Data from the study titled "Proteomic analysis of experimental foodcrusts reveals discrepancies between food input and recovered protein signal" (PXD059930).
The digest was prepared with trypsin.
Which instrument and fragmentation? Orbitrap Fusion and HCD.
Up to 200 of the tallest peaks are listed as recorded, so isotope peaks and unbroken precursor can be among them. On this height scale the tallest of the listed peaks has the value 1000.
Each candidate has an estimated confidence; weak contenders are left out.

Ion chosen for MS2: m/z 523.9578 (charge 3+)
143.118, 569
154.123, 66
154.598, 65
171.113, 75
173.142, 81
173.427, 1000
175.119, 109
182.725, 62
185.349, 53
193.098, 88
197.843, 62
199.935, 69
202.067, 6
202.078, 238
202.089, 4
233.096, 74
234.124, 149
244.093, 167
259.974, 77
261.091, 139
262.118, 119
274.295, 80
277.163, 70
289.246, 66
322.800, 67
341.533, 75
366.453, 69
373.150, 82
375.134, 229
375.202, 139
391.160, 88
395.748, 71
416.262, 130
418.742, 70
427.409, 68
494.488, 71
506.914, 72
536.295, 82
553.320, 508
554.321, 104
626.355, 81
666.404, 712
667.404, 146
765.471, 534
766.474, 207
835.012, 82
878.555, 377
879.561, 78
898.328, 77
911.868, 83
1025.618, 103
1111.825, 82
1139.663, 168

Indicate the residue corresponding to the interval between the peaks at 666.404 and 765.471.
Subtraction gives 99.067, which matches the residue mass of valine (V) (99.068).

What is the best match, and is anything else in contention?
  GLMENFLVIHQLR (99%)

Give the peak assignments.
[(175.12, "y1"), (416.26, "y3"), (553.32, "y4"), (277.16, "y4^2"), (666.40, "y5"), (765.47, "y6"), (878.56, "y7"), (1025.62, "y8"), (1139.66, "y9"), (171.11, "b2"), (536.30, "y4-17"), (143.12, "a2"), (233.10, "internal-ME-28"), (234.12, "internal-NF-28"), (244.09, "internal-EN"), (261.09, "internal-ME"), (262.12, "internal-NF"), (373.15, "internal-ENF-18"), (375.13, "internal-MEN"), (375.20, "internal-NFL"), (391.16, "internal-ENF"), (554.32, "y4 M+1"), (667.40, "y5 M+1"), (766.47, "y6 M+1"), (879.56, "y7 M+1")]

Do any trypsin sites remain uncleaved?
Zero.

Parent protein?
LOW QUALITY PROTEIN: myosin heavy chain, fast skeletal muscle (LOC106569812, A0ABM3CV64, Salmo salar), residues 684 to 696 (other genes whose proteins hold it: 38).

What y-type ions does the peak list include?
y1, y3, y4, y5, y6, y7, y8 and y9.

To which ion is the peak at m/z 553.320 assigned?
The peak at m/z 553.320 belongs to y4, i.e. the last 4 residues (HQLR), charge 1+.